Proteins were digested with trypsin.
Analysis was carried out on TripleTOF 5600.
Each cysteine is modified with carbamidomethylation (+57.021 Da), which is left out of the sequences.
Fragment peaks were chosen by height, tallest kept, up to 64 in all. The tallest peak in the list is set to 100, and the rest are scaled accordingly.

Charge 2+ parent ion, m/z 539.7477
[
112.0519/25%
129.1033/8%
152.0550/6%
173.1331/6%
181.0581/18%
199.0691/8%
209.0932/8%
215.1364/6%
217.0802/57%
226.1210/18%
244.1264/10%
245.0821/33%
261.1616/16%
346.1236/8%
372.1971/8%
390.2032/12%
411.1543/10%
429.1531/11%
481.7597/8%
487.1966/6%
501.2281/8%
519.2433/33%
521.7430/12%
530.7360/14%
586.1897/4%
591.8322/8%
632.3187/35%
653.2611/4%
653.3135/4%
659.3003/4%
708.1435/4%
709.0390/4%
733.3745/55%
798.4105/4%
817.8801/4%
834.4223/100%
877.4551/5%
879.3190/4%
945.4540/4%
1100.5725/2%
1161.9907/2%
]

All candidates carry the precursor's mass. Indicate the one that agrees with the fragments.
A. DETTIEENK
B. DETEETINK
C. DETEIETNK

Answer: A (DETTIEENK). b and y ions matched to peaks: 6 for A, 3 for B and 3 for C.

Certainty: 0.99
Marked peaks:
- 129.1033: y1-H2O
- 217.0802: a2
- 244.1264: y2-NH3
- 346.1236: b3
- 390.2032: y3
- 429.1531: b4-H2O
- 501.2281: y4-H2O
- 519.2433: y4
- 530.7360: prec-H2O++
- 632.3187: y5
- 733.3745: y6
- 834.4223: y7
- 945.4540: y8-H2O